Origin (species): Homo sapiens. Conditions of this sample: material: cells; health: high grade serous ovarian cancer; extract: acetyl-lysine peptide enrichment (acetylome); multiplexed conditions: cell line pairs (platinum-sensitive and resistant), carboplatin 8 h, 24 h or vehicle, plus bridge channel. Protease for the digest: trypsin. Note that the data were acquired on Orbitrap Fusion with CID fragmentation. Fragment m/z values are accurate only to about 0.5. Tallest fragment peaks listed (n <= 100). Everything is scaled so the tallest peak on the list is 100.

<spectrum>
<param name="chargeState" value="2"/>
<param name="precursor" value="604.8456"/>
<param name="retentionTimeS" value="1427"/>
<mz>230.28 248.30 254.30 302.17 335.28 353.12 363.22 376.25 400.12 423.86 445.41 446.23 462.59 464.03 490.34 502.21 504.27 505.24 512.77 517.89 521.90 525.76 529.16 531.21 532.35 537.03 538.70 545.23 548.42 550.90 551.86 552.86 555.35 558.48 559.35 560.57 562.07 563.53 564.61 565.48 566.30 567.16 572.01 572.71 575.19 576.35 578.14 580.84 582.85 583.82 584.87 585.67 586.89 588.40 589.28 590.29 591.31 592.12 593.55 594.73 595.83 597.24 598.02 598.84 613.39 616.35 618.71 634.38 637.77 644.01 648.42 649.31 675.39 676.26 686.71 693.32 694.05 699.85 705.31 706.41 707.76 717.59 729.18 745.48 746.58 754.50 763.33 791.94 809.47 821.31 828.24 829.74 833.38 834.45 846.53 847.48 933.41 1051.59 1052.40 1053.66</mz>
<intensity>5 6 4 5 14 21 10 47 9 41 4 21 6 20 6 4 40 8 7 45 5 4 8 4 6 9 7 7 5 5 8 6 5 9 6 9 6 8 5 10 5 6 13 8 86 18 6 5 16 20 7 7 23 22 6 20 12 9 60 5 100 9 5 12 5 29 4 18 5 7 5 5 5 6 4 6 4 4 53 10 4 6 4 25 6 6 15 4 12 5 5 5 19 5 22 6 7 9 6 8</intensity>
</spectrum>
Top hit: (tmt)-K(ac)YAEAVTR
Probability: 98%
Elemental formula: C51[13C]4H90N13[15N]O16
Calculated mass: 1207.6764 Da
Precursor error: +0.2 ppm
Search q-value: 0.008
From protein: Phosphoglycerate kinase 1 (PGK1, P00558)
Precursor neutral mass: 1207.677 Da
Fragment matches:
| m/z | ion |
|---|---|
| 446.23 | y4 |
| 575.19 | y5 |
| 809.47 | y7 |
| 400.12 | b1 |
| 563.53 | b2 |
| 634.38 | b3 |
| 763.33 | b4 |
| 933.41 | b6 |
| 517.89 | b7(2+) |
| 545.23 | b2-H2O |
| 616.35 | b3-H2O |
| 745.48 | b4-H2O |
| 595.83 | precursor-H2O(2+) |
| 576.35 | y5 13C |
| 746.58 | b4-H2O 13C |